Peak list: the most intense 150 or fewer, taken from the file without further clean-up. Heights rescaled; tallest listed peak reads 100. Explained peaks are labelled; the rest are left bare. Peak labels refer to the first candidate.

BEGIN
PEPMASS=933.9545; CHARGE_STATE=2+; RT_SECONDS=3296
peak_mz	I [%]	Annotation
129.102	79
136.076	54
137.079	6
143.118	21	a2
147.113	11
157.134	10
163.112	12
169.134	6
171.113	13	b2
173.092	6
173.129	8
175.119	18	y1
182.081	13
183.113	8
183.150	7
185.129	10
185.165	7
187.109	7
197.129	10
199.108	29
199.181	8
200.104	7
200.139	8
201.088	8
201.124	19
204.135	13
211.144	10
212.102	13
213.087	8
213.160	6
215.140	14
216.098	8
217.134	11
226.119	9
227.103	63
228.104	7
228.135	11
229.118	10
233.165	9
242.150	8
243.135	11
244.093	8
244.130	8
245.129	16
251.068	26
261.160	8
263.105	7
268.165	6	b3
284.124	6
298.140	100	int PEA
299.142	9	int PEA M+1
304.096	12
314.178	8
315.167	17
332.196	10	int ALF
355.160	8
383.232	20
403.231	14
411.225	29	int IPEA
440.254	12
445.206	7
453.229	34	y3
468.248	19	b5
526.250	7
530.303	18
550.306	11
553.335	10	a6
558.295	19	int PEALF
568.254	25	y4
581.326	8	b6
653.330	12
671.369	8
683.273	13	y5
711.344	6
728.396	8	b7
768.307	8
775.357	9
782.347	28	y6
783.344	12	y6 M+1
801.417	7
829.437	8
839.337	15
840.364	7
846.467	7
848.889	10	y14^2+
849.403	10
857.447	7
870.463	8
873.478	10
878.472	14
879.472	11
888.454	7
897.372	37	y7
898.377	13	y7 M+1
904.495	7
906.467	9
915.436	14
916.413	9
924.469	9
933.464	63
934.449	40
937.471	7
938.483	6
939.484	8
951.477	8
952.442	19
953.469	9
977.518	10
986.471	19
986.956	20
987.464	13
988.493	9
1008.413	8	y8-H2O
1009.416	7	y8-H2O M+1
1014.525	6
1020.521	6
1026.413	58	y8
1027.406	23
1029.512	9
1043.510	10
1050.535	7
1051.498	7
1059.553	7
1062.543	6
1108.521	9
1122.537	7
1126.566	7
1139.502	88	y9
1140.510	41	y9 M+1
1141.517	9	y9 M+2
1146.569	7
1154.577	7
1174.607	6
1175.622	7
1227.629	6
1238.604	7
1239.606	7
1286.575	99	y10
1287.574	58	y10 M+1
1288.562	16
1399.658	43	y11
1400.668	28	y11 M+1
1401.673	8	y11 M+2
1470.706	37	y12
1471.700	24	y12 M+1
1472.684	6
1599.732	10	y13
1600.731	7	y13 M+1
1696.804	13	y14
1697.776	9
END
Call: GIPEALFLEDVDDFMR (confidence 99%)
Theoretical neutral mass: 1865.8870 Da
Error: +4.0 ppm
Explained intensity: 42%
Backbone bonds with an ion: 13 of 15
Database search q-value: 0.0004
Protein match: Prefoldin subunit 3 (pdam_00007334, A0A3M6V1L1)
Location: 27-42
Order not shown by the fragments: G1-I2, F14-M15

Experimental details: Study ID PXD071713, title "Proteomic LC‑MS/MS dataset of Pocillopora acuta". Organism of origin: Pocillopora acuta. Pools of 10 larvae extracted with TFA and neutralised with Tris, reduced (TCEP), alkylated (chloroacetamide), trypsin-digested and C18-desalted. NanoLC on CSH C18 with a 45 min gradient, Q Exactive HF, positive ESI, Top20 DDA. Sample details: material: whole larvae (pool of 10); time: planula larva. Peptides were produced with trypsin as the protease. Fragmentation by HCD; spectra measured on Q Exactive HF.